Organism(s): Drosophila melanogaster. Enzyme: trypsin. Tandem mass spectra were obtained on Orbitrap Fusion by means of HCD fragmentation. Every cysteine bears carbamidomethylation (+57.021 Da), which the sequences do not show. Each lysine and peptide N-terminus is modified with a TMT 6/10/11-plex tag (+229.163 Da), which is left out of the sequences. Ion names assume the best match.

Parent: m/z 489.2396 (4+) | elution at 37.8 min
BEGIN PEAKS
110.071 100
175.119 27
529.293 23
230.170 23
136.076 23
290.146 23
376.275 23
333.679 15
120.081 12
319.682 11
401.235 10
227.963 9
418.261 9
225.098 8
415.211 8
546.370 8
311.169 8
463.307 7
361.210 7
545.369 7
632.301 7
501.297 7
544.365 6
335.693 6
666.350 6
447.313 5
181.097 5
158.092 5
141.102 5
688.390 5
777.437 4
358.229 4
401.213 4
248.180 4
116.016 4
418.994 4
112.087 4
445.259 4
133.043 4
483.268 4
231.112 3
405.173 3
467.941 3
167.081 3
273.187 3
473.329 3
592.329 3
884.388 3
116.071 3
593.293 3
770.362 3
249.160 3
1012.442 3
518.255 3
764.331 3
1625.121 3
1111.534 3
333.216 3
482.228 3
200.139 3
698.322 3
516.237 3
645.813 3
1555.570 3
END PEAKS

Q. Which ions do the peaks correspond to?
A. y1 +R (175.119); y2 +D (290.146); y3 +D (405.173); y4 +I (518.255); y5 +N (632.301); y7 +DH (884.388); y8 +Q (1012.442); b2 +GN (401.235); b3 +Q (529.293); b4 +H (666.350); b4^2 (333.679); b5^2 +Y (415.211); b8^2 +IQD (593.293); y1-NH3 (158.092); a3 (501.297); immonium H (110.071); immonium R-NH3 (112.087); immonium Y (136.076); intact tag (230.170)

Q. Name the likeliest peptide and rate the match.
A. GNQHYIQDHNIDDR
Probability: 99%
Not ruled out: none

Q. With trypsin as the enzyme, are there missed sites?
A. None present.

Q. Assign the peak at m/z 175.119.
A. Peak m/z 175.119 -> y1: the last residue (R), charge 1+.

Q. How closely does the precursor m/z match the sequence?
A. With a calculated m/z of 489.2396, the error comes to +0.1 ppm.

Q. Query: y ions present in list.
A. y1, y2, y3, y4, y5, y7 and y8.